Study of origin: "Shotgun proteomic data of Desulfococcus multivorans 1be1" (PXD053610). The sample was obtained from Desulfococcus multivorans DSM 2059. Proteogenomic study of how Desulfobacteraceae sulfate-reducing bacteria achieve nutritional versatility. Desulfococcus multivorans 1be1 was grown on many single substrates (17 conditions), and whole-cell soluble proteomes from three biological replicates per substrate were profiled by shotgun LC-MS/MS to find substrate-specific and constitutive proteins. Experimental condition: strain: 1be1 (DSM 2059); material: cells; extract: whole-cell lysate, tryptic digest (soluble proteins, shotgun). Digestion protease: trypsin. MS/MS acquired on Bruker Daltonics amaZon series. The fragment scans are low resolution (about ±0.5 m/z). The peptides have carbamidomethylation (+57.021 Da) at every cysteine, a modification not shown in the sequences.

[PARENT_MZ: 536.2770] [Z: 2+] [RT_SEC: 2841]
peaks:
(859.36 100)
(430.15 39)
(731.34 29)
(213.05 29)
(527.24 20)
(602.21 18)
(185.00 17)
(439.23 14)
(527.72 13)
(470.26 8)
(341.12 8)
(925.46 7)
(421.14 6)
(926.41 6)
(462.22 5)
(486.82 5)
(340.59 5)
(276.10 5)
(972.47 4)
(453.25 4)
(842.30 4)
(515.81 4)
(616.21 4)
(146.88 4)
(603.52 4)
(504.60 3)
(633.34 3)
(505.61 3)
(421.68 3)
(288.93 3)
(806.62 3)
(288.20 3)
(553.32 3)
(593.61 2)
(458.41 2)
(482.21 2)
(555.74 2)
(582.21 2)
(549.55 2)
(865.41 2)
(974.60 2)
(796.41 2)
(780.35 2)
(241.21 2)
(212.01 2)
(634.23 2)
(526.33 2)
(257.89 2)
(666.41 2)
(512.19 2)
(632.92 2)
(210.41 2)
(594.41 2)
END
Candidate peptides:
1) VLQEYYEK, 0.99
Elemental formula: C50H74N10O16
Precursor mass error: +10.3 ppm
Intensity explained: 76%
Bond coverage: 7 of 7
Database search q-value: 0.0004
Protein match: Sulfur relay protein, TusE/DsrC/DsvC family (dsmv_0536, S7TGE7)
Location: 52-59
Protein's organism: Desulfococcus multivorans
Measured neutral mass: 1070.539 Da
Marked peaks:
m/z 859.36: y6
m/z 430.15: y6(2+)
m/z 731.34: y5
m/z 213.05: b2
m/z 527.24: p-H2O(2+)
m/z 602.21: y4
m/z 185.00: a2
m/z 439.23: y3
m/z 470.26: b4
m/z 341.12: b3
m/z 925.46: b7
m/z 486.82: y7(2+)
m/z 276.10: y2
m/z 972.47: y7
m/z 453.25: b4-NH3
m/z 842.30: y6-NH3
m/z 616.21: b5-NH3
m/z 633.34: b5
m/z 796.41: b6